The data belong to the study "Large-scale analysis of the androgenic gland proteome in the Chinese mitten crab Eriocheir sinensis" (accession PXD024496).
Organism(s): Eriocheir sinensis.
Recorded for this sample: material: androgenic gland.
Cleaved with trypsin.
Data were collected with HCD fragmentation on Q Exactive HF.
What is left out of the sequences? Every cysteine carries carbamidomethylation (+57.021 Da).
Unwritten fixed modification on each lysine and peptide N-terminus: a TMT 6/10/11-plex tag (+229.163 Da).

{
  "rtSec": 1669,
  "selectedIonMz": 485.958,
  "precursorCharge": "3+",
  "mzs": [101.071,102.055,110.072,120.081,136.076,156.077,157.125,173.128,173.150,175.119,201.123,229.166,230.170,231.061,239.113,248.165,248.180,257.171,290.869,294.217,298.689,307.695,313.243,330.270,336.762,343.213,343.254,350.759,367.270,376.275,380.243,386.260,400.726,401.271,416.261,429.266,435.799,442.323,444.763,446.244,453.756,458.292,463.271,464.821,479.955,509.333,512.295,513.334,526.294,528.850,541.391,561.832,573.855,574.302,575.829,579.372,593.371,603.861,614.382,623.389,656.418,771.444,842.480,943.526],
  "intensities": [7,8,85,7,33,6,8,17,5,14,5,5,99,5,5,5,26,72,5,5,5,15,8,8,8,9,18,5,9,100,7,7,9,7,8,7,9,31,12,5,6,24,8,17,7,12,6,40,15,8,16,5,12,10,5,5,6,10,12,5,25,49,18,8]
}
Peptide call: IEQELTHK
Confidence: 80%
Peaks accounted for: 101.071 (immonium Q), 102.055 (immonium E), 110.072 (immonium H), 230.170 (tag ion), 257.171 (y2^2), 298.689 (y3-18^2), 307.695 (y3^2), 343.254 (b1), 376.275 (y1), 479.955 (precursor-18^3), 513.334 (y2), 614.382 (y3), 842.480 (b5), 943.526 (b6)